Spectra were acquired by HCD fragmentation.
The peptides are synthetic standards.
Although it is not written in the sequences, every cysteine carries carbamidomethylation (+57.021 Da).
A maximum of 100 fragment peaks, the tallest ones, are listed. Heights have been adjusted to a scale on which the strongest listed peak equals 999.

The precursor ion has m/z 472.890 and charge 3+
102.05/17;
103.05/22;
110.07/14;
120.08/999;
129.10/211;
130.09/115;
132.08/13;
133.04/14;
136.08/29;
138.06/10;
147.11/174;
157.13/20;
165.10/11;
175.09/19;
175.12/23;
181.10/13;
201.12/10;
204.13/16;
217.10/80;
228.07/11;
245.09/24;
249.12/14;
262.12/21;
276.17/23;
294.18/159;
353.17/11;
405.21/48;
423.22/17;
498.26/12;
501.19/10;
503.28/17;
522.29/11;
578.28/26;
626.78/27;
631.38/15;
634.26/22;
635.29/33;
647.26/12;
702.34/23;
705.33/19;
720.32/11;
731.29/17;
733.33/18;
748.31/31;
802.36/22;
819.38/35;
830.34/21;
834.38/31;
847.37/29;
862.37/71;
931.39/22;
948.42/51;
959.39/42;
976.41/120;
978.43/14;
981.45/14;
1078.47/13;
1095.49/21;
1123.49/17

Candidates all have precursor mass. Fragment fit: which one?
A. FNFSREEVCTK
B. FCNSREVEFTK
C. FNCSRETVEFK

Answer: C
Matching b and y ions: 4 for A, 3 for B and 9 for C.

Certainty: firm
Peak assignments:
y1+: 147.11
y2+: 294.18
y3+: 423.22
y4+: 522.29
y8++: 498.26
y9++: 578.28
y10++: 635.29
b2+: 262.12
b9+: 1123.49
y1-H2O+: 129.10
y1-NH3+: 130.09
y2-H2O+: 276.17
y3-H2O+: 405.21
b2-NH3+: 245.09
a9+: 1095.49
internal TV: 201.12
immonium E: 102.05
immonium F: 120.08
immonium C(cam): 133.04